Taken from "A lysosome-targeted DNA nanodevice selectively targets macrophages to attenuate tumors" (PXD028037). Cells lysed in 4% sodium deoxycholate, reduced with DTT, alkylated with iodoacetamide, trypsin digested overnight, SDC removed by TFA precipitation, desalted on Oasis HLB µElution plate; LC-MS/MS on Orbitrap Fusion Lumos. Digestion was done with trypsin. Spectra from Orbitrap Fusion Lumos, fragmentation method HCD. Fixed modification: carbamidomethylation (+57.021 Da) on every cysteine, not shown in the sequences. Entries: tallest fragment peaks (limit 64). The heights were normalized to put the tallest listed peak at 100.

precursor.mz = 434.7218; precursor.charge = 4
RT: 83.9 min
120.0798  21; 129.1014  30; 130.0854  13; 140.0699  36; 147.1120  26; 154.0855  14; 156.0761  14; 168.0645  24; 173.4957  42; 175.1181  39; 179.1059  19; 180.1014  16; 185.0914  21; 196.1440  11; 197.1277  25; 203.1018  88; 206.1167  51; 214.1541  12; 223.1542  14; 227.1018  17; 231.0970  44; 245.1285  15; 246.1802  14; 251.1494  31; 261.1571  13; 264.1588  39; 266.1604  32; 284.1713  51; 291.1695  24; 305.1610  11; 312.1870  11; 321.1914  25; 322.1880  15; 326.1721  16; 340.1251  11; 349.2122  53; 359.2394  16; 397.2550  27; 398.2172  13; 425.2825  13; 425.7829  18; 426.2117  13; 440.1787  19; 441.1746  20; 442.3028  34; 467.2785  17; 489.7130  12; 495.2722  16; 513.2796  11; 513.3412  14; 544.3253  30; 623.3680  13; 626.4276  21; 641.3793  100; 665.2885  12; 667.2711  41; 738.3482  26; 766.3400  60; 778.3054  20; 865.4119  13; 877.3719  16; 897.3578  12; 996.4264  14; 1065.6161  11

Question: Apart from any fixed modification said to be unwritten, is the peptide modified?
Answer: No modifications to list.

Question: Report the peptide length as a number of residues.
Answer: The peptide has 15 residues.

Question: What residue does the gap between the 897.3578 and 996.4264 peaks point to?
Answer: Between the peaks lies a gap of 99.0686, matching valine (V), for which the residue mass is 99.0684.

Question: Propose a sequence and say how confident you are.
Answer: TETSDHPEVVPFLHK (prob. 0.99)

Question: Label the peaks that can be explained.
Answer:
F immonium	120.0798
y1-H2O	129.1014
y1-NH3	130.0854
y1	147.1120
a2	203.1018
b2	231.0970
y2-H2O	266.1604
y2	284.1713
y5^2+	321.1914
int(PEV)	326.1721
int(SDH)	340.1251
y3	397.2550
int(FLH)	398.2172
b8-H2O^2+	440.1787
int(TSDH)	441.1746
b9-H2O^2+	489.7130
int(PFLH)	495.2722
y4	544.3253
y5	641.3793
b8	897.3578
b9	996.4264
y9	1065.6161

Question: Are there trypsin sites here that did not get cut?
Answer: Missed sites: 0.

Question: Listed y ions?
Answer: y1, y2, y3, y4, y5 and y9.

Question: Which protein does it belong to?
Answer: Death domain-associated protein 6 (Daxx, O35613), residues 82 to 96.

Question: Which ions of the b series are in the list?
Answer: b2, b8 and b9.